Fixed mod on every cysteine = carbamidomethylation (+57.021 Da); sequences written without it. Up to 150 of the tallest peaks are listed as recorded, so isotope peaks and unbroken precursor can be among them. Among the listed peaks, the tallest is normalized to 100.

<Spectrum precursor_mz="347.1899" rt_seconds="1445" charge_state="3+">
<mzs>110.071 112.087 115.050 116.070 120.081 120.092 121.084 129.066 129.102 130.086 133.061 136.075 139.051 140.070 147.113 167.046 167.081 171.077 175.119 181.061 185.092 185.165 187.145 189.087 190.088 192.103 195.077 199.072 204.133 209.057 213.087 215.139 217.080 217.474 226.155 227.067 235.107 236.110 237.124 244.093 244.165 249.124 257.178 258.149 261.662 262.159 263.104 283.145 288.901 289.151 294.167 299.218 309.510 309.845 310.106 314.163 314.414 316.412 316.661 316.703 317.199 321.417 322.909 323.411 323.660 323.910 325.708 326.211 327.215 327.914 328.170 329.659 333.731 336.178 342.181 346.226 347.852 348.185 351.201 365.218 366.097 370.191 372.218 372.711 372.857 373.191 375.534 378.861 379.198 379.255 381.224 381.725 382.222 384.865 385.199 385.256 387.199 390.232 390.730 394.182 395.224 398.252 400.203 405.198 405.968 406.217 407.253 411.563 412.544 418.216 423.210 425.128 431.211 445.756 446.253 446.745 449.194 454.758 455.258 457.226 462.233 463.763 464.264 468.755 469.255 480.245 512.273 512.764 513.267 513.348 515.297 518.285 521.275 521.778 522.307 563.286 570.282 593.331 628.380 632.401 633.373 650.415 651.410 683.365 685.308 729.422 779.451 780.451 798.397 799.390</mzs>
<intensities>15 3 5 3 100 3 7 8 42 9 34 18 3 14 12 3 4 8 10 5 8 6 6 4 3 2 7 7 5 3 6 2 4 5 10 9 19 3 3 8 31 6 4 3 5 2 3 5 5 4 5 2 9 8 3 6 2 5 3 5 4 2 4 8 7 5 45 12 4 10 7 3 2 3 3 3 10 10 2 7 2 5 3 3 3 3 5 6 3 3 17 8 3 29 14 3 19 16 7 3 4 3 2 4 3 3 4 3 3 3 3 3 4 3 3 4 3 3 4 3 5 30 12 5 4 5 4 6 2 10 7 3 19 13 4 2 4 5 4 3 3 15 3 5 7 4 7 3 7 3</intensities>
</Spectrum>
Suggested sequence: FYTLKPDR (prob. 99%)
Modifications: none; Elemental formula: C49H74N12O13; Theoretical neutral mass: 1038.5498 Da; Mass error: -1.9 ppm; Bonds covered: 6 of 7; Protein: NmrA-like family domain-containing protein 1 (Nmral1, Q8K2T1); Protein's organism: Mus musculus; Stretches of unproven order: P6-D7
Fragment ions: 112.087 imm R-NH3, 120.081 imm F, 121.084 imm F isotope, 136.075 imm Y, 175.119 y1, 258.149 y4 2+, 283.145 a2, 365.218 y6 2+, 387.199 y3, 394.182 b3-H2O, 446.745 y7 2+, 515.297 y4, 628.380 y5, 729.422 y6

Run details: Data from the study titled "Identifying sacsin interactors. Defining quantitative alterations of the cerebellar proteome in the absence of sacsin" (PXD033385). Species listed for the study: Homo sapiens and Mus musculus. Sample conditions: strain: C57BL/6; material: cerebellum; genotype: Sacs knockout; extract: whole tissue lysate (8 M urea); method: Orbitrap Exploris 480. Protein cleavage by trypsin. The peptide ions were fragmented by HCD.